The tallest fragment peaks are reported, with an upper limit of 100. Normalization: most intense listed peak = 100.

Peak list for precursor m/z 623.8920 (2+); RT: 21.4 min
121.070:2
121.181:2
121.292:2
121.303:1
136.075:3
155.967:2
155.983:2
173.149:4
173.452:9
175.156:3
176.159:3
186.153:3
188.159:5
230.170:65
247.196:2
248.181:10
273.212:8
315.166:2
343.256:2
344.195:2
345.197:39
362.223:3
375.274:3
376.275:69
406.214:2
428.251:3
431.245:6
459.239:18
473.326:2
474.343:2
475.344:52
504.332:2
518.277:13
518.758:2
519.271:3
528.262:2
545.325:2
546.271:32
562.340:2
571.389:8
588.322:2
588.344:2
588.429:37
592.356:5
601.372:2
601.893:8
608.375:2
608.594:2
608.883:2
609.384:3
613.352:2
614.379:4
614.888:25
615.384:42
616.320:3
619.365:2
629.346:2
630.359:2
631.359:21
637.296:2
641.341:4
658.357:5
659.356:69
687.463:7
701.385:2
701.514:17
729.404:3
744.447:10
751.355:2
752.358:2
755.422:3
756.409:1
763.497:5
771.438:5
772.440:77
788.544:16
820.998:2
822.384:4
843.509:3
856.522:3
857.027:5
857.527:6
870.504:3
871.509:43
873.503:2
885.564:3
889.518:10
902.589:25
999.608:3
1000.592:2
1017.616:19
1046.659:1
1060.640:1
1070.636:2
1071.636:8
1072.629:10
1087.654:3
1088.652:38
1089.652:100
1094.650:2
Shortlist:
  (tmt)-DNSLIVK(tmt)	95%
PTMs: a TMT 6/10/11-plex tag on the N-terminus and a TMT 6/10/11-plex tag on K7; Molecular formula: C50[13C]8H101N11[15N]2O16; Monoisotopic mass: 1245.7698 Da; Mass error: -0.3 ppm; Matched intensity: 64%; Bonds covered: 6 of 6; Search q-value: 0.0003; Precursor neutral mass: 1245.769 Da; Order not fixed by the main ion series: none
Marked peaks: 772.44 is b5, 659.36 is b4, 376.28 is y1, 230.17 is whole tag, 475.34 is y2, 871.51 is b6, 615.38 is prec-NH3^2+, 345.20 is b1, 588.43 is y3, 546.27 is b3, 902.59 is y6, 614.89 is prec-H2O^2+, 631.36 is a4, 459.24 is b2, 701.51 is y4, 788.54 is y5, 518.28 is a3, 744.45 is a5, 431.25 is a2, 641.34 is b4-H2O, 885.56 is y6-NH3, 843.51 is a6, 428.25 is internal-NSLI, 315.17 is internal-NSL, 528.26 is b3-H2O

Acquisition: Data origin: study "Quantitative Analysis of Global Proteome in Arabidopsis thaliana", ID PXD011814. The sample material stems from Arabidopsis thaliana. Sample details: material: seedling. enzyme=trypsin. Fragmentation by HCD; spectra measured on Q Exactive.